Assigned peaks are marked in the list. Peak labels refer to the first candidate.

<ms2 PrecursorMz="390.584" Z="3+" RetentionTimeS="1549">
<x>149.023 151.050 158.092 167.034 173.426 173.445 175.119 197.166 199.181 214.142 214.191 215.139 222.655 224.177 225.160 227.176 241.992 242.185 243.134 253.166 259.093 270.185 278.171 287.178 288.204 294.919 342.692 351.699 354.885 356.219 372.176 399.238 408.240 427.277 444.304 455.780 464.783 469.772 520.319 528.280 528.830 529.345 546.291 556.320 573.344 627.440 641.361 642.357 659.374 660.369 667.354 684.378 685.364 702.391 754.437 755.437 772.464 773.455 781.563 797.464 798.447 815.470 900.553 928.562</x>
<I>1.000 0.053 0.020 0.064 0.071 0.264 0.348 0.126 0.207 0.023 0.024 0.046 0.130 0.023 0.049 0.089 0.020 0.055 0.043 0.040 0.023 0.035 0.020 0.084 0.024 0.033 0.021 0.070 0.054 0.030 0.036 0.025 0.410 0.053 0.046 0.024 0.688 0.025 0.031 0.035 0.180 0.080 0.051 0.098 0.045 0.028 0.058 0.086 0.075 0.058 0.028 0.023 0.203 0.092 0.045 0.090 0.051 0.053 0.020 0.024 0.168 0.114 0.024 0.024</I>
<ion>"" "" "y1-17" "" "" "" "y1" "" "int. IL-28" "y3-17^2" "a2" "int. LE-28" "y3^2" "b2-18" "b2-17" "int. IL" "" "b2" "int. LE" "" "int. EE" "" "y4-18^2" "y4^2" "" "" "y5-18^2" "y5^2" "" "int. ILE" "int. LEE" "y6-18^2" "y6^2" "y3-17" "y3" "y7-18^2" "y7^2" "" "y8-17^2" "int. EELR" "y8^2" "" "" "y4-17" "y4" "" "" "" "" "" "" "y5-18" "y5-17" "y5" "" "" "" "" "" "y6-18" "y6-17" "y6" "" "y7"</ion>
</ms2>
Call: LKILEELRR (0.99)
PTMs: none | Calculated mass: 1168.7292 Da | Intensity explained: 59% | Backbone bonds with an ion: 7 of 8 | From protein: Hydrolase (CD630_20080, Q187X6) | Order taken from the database: L7-R8

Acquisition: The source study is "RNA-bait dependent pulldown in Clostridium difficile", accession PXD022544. organism=Clostridioides difficile 630. Sample conditions: strain: 630; material: cell lysate; extract: RNA-bait pull-down eluate (streptavidin beads). The peptides result from digestion with trypsin. Spectra were recorded on Orbitrap Fusion using HCD fragmentation.